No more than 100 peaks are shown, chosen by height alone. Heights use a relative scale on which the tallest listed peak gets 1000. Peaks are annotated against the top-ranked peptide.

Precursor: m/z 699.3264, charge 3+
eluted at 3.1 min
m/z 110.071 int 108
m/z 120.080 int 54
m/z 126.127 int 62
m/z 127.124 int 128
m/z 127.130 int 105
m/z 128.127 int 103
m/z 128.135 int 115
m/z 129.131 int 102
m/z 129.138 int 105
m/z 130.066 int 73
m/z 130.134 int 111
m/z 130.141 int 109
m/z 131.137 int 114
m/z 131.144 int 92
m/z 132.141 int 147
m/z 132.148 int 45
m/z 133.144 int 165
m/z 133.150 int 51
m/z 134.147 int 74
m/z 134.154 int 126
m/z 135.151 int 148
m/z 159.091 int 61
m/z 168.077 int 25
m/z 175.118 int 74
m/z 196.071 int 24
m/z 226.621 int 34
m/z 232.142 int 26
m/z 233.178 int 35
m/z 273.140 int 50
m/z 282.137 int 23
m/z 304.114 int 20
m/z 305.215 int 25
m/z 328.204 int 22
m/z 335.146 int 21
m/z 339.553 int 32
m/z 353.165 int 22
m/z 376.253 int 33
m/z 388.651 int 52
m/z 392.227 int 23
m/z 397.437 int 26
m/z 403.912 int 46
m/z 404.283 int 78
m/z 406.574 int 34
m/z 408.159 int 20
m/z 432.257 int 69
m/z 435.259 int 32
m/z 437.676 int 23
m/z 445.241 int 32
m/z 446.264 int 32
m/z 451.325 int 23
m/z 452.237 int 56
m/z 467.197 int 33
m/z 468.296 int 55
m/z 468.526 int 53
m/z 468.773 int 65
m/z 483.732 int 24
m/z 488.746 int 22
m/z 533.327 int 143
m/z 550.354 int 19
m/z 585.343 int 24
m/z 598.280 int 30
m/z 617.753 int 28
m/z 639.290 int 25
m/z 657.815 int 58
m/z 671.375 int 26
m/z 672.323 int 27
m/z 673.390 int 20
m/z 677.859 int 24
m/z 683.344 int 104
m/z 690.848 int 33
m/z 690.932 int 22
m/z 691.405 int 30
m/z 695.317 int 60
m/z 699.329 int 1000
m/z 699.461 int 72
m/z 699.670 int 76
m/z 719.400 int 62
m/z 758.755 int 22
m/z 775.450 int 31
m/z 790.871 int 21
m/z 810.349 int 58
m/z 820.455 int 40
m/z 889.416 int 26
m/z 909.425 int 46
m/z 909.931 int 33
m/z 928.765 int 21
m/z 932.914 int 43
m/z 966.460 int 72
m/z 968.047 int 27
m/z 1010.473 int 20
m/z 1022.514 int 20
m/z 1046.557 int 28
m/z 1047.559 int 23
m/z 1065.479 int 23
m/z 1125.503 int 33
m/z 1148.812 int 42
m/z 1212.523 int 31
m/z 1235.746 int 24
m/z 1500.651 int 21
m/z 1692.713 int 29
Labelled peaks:
| m/z | ion |
|---|---|
| 175.118 | y1 +R |
| 232.142 | y2 +G |
| 437.676 | y7(2+) |
| 1692.713 | y14 |
| 404.283 | b1 +(+304.21)-V |
| 533.327 | b2 +E |
| 719.400 | b3 +W |
| 820.455 | b4 +T |
| 1022.514 | b6 +SD |
| 932.914 | b13(2+) |
| 452.237 | y4-64 |
| 810.349 | y7-64 |
| 909.425 | y8-64 |
| 1010.473 | y9-64 |
| 1125.503 | y10-64 |
| 1212.523 | y11-64 |
| 691.405 | a3 |
| 699.329 | precursor(3+) |
| 304.114 | int(TSD) |
| 110.071 | imm(H) |
| 159.091 | imm(W) |
| 305.215 | cleaved tag |
| 126.127 | reporter |
| 127.124 | reporter |
| 127.130 | reporter |
| 128.127 | reporter |
| 128.135 | reporter |
| 129.131 | reporter |
| 129.138 | reporter |
| 130.134 | reporter |
| 130.141 | reporter |
| 131.137 | reporter |
| 131.144 | reporter |
| 132.141 | reporter |
| 132.148 | reporter |
| 133.144 | reporter |
| 133.150 | reporter |
| 134.147 | reporter |
| 134.154 | reporter |
| 135.151 | reporter |
| 699.670 | precursor(3+) isotope |
Top hit: (+304.21)-VEWTSDTVDNEHM(+15.99)GR
Chance of being right: 99%
Next best: none
PTMs: a TMTpro tag on the N-terminus and oxidation on M13; Molecular formula: C81[13C]7H135N23[15N]2O32S; Share of listed intensity explained: 66%; Bonds covered: 8 of 14; Neutral mass: 2094.957 Da; Order not fixed by the main ion series: S5-D6, T7-V8, D9-M13

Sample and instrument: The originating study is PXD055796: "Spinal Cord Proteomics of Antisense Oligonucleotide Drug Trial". The sample under study is from Homo sapiens. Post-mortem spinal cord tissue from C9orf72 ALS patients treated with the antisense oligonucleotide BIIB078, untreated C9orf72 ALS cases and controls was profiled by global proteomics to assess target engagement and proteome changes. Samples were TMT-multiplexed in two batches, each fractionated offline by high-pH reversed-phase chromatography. Proteins were cut into peptides with trypsin. Instrument used: Orbitrap Astral. Fragmentation used: HCD.